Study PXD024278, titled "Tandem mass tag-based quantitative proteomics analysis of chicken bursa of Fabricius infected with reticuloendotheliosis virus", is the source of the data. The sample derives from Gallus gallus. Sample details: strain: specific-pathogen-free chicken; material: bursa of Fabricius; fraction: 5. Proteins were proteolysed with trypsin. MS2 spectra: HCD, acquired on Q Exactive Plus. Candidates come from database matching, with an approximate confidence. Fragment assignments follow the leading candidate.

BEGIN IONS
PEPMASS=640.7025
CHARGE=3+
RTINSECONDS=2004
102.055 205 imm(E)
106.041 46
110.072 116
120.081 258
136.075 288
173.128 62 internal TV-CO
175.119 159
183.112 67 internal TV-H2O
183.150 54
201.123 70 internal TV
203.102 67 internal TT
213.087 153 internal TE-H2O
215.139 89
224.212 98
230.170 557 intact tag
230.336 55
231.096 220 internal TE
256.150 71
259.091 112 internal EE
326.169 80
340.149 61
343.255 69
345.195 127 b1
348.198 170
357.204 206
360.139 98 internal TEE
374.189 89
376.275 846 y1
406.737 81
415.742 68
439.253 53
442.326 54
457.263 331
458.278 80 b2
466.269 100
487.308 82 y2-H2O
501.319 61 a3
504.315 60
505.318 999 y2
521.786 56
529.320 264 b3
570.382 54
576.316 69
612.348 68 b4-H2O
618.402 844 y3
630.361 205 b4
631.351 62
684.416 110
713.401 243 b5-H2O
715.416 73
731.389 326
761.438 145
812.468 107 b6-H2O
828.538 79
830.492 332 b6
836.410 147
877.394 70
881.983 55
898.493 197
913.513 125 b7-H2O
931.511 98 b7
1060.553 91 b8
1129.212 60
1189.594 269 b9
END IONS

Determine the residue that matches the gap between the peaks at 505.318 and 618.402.
The gap comes to 113.084. The residue that fits is leucine or isoleucine (L/I), residue mass 113.084.

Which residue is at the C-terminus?
K, lysine.

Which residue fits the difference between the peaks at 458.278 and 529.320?
For a gap of 71.042, the match is alanine (A), with residue mass 71.037.

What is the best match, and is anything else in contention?
* (tmt)-N(deam)LATTVTEEILEK(tmt) (99%)

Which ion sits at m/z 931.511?
What appears at m/z 931.511 is b7, namely the first 7 residues (NLATTVT), charge 1+.

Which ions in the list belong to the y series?
y1, y2 and y3.

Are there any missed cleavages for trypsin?
Missed cleavages: none.

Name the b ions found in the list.
b1, b2, b3, b4, b6, b7, b8 and b9.